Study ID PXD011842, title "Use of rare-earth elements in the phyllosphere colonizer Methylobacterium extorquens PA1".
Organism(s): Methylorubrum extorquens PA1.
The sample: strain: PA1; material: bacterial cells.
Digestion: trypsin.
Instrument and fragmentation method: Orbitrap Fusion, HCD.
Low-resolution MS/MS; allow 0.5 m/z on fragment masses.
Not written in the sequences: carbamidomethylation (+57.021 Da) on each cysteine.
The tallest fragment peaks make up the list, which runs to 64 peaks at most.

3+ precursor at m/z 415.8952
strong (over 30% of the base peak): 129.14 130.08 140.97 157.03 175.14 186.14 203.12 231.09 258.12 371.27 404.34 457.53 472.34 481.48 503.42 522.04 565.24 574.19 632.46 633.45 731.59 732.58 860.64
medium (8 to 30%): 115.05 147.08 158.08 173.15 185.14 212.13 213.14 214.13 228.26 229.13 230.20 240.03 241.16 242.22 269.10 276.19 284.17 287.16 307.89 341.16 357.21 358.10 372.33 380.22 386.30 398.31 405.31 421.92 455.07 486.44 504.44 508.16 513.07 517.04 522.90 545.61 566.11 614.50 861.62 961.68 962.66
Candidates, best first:
1) VGGATEVEVKEK - firm
Formula: C53H92N14O20
Calculated monoisotopic mass: 1244.6612 Da
Error: +2.0 ppm
Bond coverage: 11 of 11
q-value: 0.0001
Fragment matches: [(731.59, "y6+"), (129.14, "a2+ or y1-H2O+"), (574.19, "y11++"), (481.48, "y8++"), (503.42, "y4+"), (632.46, "y5+"), (732.58, "y6+ iso1"), (404.34, "y3+"), (186.14, "a3+"), (860.64, "y7+"), (258.12, "b6++"), (545.61, "y10++"), (517.04, "y9++"), (504.44, "y4+ iso1"), (147.08, "y1+"), (421.92, "b9++ or y7-H2O++"), (276.19, "y2+"), (961.68, "y8+"), (386.30, "b5+"), (614.50, "b7+ or y5-H2O+"), (405.31, "y3+ iso1"), (307.89, "b7++")]